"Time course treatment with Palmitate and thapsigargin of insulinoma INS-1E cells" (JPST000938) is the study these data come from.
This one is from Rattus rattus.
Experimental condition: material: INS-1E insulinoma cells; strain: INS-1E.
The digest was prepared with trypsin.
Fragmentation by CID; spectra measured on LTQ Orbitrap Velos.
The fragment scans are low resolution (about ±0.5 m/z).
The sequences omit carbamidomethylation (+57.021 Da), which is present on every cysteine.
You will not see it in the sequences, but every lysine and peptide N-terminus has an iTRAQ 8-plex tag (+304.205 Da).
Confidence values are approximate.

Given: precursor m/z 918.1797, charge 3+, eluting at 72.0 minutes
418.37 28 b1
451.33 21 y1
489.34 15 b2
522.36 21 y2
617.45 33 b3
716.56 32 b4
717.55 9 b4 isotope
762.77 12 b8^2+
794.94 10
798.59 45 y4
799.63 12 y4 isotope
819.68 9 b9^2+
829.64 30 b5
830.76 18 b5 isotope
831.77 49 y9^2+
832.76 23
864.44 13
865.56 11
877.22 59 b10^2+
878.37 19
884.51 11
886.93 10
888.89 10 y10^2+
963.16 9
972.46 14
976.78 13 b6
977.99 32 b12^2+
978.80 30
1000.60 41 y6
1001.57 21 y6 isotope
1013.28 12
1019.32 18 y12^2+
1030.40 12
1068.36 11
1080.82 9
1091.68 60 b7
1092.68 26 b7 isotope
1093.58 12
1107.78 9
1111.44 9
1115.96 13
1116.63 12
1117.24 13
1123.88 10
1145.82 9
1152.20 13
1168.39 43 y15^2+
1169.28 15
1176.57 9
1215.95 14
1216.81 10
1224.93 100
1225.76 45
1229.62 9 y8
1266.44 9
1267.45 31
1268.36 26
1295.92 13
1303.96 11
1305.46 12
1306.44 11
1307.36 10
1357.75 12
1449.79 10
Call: LAQVIFDKNDSDFEAK
Chance of being right: 99%
Other candidates: n/a
Share of listed intensity explained: 51%; Backbone bonds with an ion: 13 of 15; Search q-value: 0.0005; Order taken from the database: S11-D12, F13-E14